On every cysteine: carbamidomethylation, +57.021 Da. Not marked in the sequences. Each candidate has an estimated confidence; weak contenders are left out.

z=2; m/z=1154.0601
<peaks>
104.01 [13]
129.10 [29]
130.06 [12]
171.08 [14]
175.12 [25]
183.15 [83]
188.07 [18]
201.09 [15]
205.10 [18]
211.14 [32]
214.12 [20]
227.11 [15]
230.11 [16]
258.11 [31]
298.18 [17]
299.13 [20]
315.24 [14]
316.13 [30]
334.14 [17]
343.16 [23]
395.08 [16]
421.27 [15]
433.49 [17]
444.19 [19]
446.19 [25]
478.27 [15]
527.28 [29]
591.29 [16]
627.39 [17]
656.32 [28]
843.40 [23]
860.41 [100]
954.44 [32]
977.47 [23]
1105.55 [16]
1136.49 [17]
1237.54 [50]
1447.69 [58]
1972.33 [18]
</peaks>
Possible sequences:
1. AAAEKPEEQGPEPLPISTQEW | 90%
PTMs: none
Precursor mass error: -0.4 ppm
Share of listed intensity explained: 49%
Bond coverage: 7 of 20
Protein's organism: Homo sapiens
Observed mass: 2306.106 Da
Residues the ladder does not order: K5-Q9, G10-E12, P13-L14, P15-Q19
Matched peaks:
860.41  y7
1447.69  b14
1237.54  b12
954.44  b9
316.13  y2-H2O
527.28  int(PISTQ)
656.32  int(PISTQE)
446.19  int(STQE)
843.40  y7-NH3
343.16  b4
214.12  b3
444.19  y3-H2O
205.10  y1
298.18  int(PIS)
334.14  y2

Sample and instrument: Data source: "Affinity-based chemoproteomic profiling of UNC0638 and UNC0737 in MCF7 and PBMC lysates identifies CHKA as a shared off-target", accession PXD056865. Taxonomy: Homo sapiens. Affinity-based chemoproteomics was used to find protein targets of the G9a/GLP inhibitor UNC0638 and its inactive control UNC0737. A biotinylated UNC0638 analogue on streptavidin beads enriched binders from MCF7 or PBMC lysates pre-incubated with DMSO, UNC0638 or UNC0737 as competitors. Conditions of this sample: strain: MCF7; material: whole cell lysate; extract: affinity pull-down on immobilised UNC0965 (biotinylated UNC0638). enzyme=trypsin. Acquired on Q Exactive. Fragment peaks have been charge-reduced to 1+ wherever their charge could be determined.